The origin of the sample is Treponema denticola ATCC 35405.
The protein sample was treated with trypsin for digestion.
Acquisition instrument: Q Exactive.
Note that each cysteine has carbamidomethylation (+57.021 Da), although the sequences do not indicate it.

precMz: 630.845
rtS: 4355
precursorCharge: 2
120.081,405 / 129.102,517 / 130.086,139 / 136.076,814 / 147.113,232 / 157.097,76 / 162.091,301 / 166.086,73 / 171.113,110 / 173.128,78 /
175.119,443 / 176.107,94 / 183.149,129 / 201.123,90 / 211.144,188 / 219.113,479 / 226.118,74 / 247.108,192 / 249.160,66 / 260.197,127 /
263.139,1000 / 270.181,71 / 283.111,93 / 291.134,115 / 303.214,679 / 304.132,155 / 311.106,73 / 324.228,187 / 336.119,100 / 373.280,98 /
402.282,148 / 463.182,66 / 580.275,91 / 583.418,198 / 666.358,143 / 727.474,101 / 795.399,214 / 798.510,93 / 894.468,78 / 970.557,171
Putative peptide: [Delta:H(2)C(2)]-TYGDAGSPLLLK [90%]
Intensity explained: 47% | Bonds covered: 7 of 11 | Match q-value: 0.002 | From protein: Pyruvate, phosphate dikinase (TDE_0844, Q73PF5)
Labelled peaks: y1 +K (147.113); y2 +L (260.197); y3 +L (373.280); y5 +PL (583.418); y7 +GS (727.474); y8 +A (798.510); y10 +GD (970.557); b2 +[Delta:H(2)C(2)]-TY (291.134); b4 +GD (463.182); y1-H2O (129.102); y1-NH3 (130.086); a2 (263.139); int(PLL) (324.228); int(YGD) (336.119); imm. Y (136.076)